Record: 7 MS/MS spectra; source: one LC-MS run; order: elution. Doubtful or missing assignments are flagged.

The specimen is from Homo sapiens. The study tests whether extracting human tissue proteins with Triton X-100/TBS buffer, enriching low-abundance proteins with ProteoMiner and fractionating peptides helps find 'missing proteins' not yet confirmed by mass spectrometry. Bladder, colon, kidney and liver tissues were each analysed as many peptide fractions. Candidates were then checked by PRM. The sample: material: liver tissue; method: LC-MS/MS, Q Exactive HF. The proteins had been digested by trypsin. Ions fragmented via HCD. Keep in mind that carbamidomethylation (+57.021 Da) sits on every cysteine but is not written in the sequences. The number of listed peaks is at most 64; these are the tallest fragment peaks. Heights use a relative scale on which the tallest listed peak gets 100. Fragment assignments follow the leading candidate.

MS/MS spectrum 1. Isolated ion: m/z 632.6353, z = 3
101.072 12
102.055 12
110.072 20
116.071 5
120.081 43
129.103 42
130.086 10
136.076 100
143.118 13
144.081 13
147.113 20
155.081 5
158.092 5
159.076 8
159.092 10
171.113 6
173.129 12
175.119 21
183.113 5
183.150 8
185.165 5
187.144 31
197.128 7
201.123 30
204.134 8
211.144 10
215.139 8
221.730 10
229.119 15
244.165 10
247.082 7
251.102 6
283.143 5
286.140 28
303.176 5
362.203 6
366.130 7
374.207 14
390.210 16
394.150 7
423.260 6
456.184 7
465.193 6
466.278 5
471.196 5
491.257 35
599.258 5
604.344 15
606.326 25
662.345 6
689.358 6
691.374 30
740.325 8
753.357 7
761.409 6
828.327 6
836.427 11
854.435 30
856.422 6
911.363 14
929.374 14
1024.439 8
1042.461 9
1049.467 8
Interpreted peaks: y1 = 175.119 | y3 = 303.176 | y4 = 390.210 | y5 = 491.257 | y6 = 604.344 | y7 = 691.374 | y8 = 854.435 | b4 = 471.196 | b5 = 599.258 | b7 = 828.327 | b8 = 929.374 | b8(2+) = 465.193 | b9 = 1042.461 | y1-17 = 158.092 | y8-18 = 836.427 | b8-18 = 911.363 | b8-18(2+) = 456.184 | b9-18 = 1024.439 | a2 = 159.076 | internal-SL-28 = 173.129 | internal-SL-18 = 183.113 | internal-TI-28 = 187.144 | internal-TI-18 = 197.128 | internal-SL = 201.123 | internal-TI = 215.139 | internal-YS = 251.102 | Q immonium = 101.072 | H immonium = 110.072 | F immonium = 120.081 | Y immonium = 136.076
Hits:
  N(+0.98)AFHQNDTIYSLTSAGR (confidence 0.90)
  NAFHENDTIYSLTSAGR (confidence 0.05)
The evidence is split between these peptides.

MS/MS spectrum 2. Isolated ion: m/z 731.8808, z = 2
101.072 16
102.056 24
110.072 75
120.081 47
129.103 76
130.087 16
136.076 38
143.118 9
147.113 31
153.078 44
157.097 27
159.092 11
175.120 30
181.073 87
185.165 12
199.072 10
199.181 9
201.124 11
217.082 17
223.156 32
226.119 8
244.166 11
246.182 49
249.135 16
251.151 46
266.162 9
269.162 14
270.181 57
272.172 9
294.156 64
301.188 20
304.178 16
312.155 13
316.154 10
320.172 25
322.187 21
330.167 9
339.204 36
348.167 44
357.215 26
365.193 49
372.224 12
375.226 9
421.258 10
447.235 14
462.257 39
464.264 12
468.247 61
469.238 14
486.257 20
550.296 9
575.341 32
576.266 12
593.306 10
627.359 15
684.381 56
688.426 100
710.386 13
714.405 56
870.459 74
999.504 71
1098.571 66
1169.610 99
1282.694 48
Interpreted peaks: y1 = 175.120 | y5 = 627.359 | y6 = 684.381 | y7 = 870.459 | y8 = 999.504 | y9 = 1098.571 | y10 = 1169.610 | y11 = 1282.694 | b1 = 181.073 | b2 = 294.156 | b3 = 365.193 | b4 = 464.264 | b5 = 593.306 | a1 = 153.078 | a2 = 266.162 | internal-PQ = 226.119 | Q immonium = 101.072 | E immonium = 102.056 | H immonium = 110.072 | W immonium = 159.092
Hits:
  (+43.01)-HLAVEWGPQNIR (confidence 0.99)

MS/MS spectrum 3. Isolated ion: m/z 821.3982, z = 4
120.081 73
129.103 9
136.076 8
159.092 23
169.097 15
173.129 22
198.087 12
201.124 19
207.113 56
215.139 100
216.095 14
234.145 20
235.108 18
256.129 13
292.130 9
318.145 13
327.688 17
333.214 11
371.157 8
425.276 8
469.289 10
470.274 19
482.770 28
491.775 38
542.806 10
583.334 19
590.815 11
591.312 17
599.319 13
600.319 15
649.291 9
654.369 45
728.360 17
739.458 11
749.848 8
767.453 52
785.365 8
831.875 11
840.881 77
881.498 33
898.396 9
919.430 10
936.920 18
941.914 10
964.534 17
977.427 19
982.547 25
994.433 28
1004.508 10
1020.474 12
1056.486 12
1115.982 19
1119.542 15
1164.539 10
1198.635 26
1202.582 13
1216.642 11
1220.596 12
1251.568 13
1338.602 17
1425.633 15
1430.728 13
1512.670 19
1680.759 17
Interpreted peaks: y2 = 234.145 | y3 = 333.214 | y4 = 470.274 | y5 = 599.319 | y6 = 728.360 | y8 = 1004.508 | y9 = 1164.539 | y10 = 1251.568 | y11 = 1338.602 | y12 = 1425.633 | y13 = 1512.670 | y15 = 1680.759 | y15(2+) = 840.881 | y16(2+) = 898.396 | y17(2+) = 941.914 | y18(2+) = 977.427 | b4 = 469.289 | b5 = 583.334 | b6 = 654.369 | b6(2+) = 327.688 | b7 = 767.453 | b8 = 881.498 | b9 = 982.547 | b9(2+) = 491.775 | b11 = 1216.642 | y1-18 = 129.103 | y15-18(2+) = 831.875 | b9-18 = 964.534 | b9-18(2+) = 482.770 | b11-18 = 1198.635 | b11-17(2+) = 600.319 | a7 = 739.458 | internal-PA = 169.097 | internal-SI-28 = 173.129 | internal-SI = 201.124 | internal-FS-28 = 207.113 | internal-FS = 235.108 | internal-PAS = 256.129 | internal-ASDP = 371.157 | F immonium = 120.081 | Y immonium = 136.076
Hits:
  RLAQNALNTFSIASDPASSSSCYLEEHVSK (confidence 0.99)

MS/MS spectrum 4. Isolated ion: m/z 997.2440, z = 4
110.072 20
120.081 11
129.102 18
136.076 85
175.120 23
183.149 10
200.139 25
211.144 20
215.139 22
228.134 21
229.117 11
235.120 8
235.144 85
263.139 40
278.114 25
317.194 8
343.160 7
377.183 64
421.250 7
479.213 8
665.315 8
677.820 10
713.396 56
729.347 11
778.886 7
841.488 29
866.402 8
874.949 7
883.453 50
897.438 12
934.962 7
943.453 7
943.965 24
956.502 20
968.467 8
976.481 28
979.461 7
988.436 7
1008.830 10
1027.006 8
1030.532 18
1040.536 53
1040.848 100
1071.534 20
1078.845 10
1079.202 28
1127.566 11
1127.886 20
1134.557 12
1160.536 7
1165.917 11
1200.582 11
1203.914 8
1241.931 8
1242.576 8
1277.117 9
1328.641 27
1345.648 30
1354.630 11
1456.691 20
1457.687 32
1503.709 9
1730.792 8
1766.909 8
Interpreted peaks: y1 = 175.120 | y3 = 317.194 | y7 = 713.396 | y8 = 841.488 | y8(2+) = 421.250 | y9 = 956.502 | y10 = 1071.534 | y11 = 1200.582 | y12 = 1328.641 | y13 = 1456.691 | y16(2+) = 883.453 | y18(2+) = 976.481 | y19(2+) = 1027.006 | y29(3+) = 1040.536 | y31(3+) = 1127.566 | y32(3+) = 1165.917 | b2 = 263.139 | b3 = 377.183 | b7 = 866.402 | b26(2+) = 1457.687 | y16-17(2+) = 874.949 | a2 = 235.144 | internal-PL-28 = 183.149 | internal-NL-28 = 200.139 | internal-PL = 211.144 | internal-NL = 228.134 | internal-LD = 229.117 | internal-PH = 235.120 | internal-YN = 278.114 | internal-NLD = 343.160 | H immonium = 110.072 | F immonium = 120.081 | Y immonium = 136.076
Hits:
  VYNLDFNPPHVHGIDDVTGEPLVQQEDDKPEAVAAR picked at isotope +1 (confidence 0.80)
  VYNLDFNPPHVHGIDDVTGEPLVQ(+0.98)QEDDKPEAVAAR (confidence 0.05)
The 1 Da shift has two readings: isotope or deamidation.

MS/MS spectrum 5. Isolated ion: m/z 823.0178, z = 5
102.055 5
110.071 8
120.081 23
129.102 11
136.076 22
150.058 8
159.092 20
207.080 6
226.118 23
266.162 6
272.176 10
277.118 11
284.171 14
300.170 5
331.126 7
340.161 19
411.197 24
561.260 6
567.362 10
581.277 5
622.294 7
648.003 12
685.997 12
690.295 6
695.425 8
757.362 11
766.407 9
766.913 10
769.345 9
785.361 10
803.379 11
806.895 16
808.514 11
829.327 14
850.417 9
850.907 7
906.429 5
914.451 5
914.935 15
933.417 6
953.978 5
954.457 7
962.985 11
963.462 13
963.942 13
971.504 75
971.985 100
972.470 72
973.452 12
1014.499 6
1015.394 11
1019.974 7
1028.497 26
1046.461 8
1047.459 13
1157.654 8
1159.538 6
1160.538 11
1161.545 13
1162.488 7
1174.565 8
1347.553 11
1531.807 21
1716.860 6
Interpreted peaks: y2 = 284.171 | y5 = 567.362 | y6 = 695.425 | y7 = 808.514 | y9 = 1157.654 | y12 = 1531.807 | y12(2+) = 766.407 | y16(2+) = 971.504 | y16(3+) = 648.003 | b5 = 561.260 | b6 = 690.295 | b7 = 803.379 | b10 = 1174.565 | b13(2+) = 757.362 | b14(2+) = 806.895 | b15(2+) = 850.417 | b16(2+) = 914.935 | b18(2+) = 1028.497 | b18(3+) = 685.997 | y1-18 = 129.102 | y2-18 = 266.162 | y16-17(2+) = 962.985 | b7-18 = 785.361 | b8-17 = 914.451 | b16-17(2+) = 906.429 | b18-17(2+) = 1019.974 | internal-QP = 226.118 | internal-SEN = 331.126 | internal-PQN = 340.161 | internal-PQNA = 411.197 | internal-PQNAPN = 622.294 | E immonium = 102.055 | H immonium = 110.071 | Y immonium = 136.076 | W immonium = 159.092 | y12(2+) 13C = 766.913
Hits:
  STDKEEIKDQPQNVSENLLPQNAPNYWYLQGLIHK picked at isotope +1 (confidence 0.90)

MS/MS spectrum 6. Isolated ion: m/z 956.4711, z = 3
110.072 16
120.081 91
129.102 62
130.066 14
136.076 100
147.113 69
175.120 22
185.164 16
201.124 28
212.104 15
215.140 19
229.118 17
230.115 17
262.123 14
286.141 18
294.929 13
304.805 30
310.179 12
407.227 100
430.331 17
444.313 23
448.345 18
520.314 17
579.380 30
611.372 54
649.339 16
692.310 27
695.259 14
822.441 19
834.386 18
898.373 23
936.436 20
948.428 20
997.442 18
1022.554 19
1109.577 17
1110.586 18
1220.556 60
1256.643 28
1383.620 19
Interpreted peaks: y1 = 147.113 | y2 = 310.179 | y3 = 407.227 | y4 = 520.314 | y8 = 822.441 | y10 = 1022.554 | y11 = 1109.577 | y12 = 1256.643 | b2 = 229.118 | b6 = 649.339 | b11 = 1220.556 | b12 = 1383.620 | b12(2+) = 692.310 | y1-18 = 129.102 | a2 = 201.124 | H immonium = 110.072 | F immonium = 120.081 | Y immonium = 136.076 | y11 13C = 1110.586
Hits:
  DLPHSVIDNDNYLNFSSLSSGALPYK picked at isotope +1 (confidence 0.90)

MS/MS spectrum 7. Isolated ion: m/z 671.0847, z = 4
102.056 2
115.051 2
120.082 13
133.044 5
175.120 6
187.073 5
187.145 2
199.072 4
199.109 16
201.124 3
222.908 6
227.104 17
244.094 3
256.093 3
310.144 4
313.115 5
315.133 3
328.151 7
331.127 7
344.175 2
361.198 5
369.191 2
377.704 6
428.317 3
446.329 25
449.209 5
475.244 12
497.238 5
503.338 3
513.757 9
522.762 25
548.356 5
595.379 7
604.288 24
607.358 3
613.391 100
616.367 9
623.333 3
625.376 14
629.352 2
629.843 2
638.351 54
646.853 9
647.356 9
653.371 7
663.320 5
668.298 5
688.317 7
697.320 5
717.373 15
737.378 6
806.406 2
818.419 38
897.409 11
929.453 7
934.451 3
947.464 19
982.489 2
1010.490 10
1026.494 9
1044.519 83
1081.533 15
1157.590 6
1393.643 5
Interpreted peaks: y1 = 175.120 | y2 = 361.198 | y3 = 475.244 | y4 = 604.288 | y5 = 717.373 | y6 = 818.419 | y7 = 947.464 | y8 = 1044.519 | y8(2+) = 522.762 | b5 = 623.333 | b6 = 737.378 | b6(2+) = 369.191 | b7 = 897.409 | b7(2+) = 449.209 | b8 = 1010.490 | b9 = 1081.533 | y2-17 = 344.175 | y7-18 = 929.453 | y8-18(2+) = 513.757 | b8-17(2+) = 497.238 | b13-18 = 1393.643 | b13-18(2+) = 697.320 | internal-GG = 115.051 | internal-GE = 187.073 | internal-PE-28 = 199.109 | internal-SL = 201.124 | internal-PE = 227.104 | internal-EN = 244.094 | internal-AGGE = 315.133 | internal-PET = 328.151 | internal-GGES = 331.127 | E immonium = 102.056 | F immonium = 120.082 | C(cam) immonium = 133.044
Hits:
  FPHLQNCLAGGESLLPETLENWR (confidence 0.99)